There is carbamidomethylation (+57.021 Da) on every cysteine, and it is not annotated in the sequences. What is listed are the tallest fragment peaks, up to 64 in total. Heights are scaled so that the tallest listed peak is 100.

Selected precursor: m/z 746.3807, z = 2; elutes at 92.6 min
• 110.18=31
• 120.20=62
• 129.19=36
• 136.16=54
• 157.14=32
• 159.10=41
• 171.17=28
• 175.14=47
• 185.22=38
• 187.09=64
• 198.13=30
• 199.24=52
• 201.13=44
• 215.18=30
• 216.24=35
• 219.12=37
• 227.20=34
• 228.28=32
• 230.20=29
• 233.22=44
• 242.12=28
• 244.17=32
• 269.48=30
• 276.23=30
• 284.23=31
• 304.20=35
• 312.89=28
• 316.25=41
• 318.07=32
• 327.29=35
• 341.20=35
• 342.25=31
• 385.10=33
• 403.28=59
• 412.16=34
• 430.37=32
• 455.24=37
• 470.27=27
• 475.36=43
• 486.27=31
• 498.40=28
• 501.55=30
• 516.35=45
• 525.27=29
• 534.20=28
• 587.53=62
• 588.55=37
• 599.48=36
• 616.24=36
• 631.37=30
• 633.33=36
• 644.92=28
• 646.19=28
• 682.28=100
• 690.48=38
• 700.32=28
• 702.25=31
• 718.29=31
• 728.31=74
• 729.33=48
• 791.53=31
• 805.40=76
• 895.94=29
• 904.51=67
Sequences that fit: {"MGEPETFIGLLER": 0.90}
Modifications: none; Elemental formula: C66H106N16O21S; Bond coverage: 5 of 12; Protein match: Putative DNA-directed RNA polymerase beta subunit 5 (SPN3US_0241, G5DEY4); Location: 833-845
Ions assigned:
• 110.18=31 (n/a)
• 120.20=62 (F immonium)
• 129.19=36 (n/a)
• 136.16=54 (n/a)
• 157.14=32 (y1-H2O)
• 159.10=41 (n/a)
• 171.17=28 (b2-H2O)
• 175.14=47 (y1)
• 185.22=38 (n/a)
• 187.09=64 (n/a)
• 198.13=30 (n/a)
• 199.24=52 (n/a)
• 201.13=44 (n/a)
• 215.18=30 (n/a)
• 216.24=35 (n/a)
• 219.12=37 (n/a)
• 227.20=34 (n/a)
• 228.28=32 (n/a)
• 230.20=29 (n/a)
• 233.22=44 (n/a)
• 242.12=28 (n/a)
• 244.17=32 (n/a)
• 269.48=30 (n/a)
• 276.23=30 (n/a)
• 284.23=31 (n/a)
• 304.20=35 (y2)
• 312.89=28 (n/a)
• 316.25=41 (n/a)
• 318.07=32 (b3)
• 327.29=35 (n/a)
• 341.20=35 (n/a)
• 342.25=31 (n/a)
• 385.10=33 (n/a)
• 403.28=59 (n/a)
• 412.16=34 (n/a)
• 430.37=32 (n/a)
• 455.24=37 (n/a)
• 470.27=27 (n/a)
• 475.36=43 (n/a)
• 486.27=31 (n/a)
• 498.40=28 (n/a)
• 501.55=30 (n/a)
• 516.35=45 (n/a)
• 525.27=29 (n/a)
• 534.20=28 (n/a)
• 587.53=62 (y5)
• 588.55=37 (n/a)
• 599.48=36 (n/a)
• 616.24=36 (n/a)
• 631.37=30 (n/a)
• 633.33=36 (n/a)
• 644.92=28 (n/a)
• 646.19=28 (n/a)
• 682.28=100 (n/a)
• 690.48=38 (n/a)
• 700.32=28 (y6)
• 702.25=31 (n/a)
• 718.29=31 (n/a)
• 728.31=74 (n/a)
• 729.33=48 (n/a)
• 791.53=31 (n/a)
• 805.40=76 (n/a)
• 895.94=29 (n/a)
• 904.51=67 (n/a)

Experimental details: The specimen is from Salmonella phage SPN3US. Recorded for this sample: material: cells; medium: M9CA medium with glucose. Peptides were generated by digestion with trypsin. Run on Orbitrap Fusion Lumos. Fragment m/z values are accurate only to about 0.5.